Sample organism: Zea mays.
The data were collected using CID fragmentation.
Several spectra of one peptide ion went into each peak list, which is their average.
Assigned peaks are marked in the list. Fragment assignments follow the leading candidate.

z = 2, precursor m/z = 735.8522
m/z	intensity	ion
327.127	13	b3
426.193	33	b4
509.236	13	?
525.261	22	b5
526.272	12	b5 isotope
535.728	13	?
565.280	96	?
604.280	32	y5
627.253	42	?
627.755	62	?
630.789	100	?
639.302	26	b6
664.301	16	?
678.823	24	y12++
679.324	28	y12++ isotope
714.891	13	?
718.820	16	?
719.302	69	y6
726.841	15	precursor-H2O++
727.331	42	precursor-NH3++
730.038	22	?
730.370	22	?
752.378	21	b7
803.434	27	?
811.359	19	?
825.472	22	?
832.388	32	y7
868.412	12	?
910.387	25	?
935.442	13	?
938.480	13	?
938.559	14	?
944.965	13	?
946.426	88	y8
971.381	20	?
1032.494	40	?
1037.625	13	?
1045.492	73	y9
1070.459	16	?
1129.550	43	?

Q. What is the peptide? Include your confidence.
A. NPDVVNIDGWADR
Chance of being right: 99%
Not ruled out: none in contention

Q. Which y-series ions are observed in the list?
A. y5, y6, y7, y8, y9 and y12.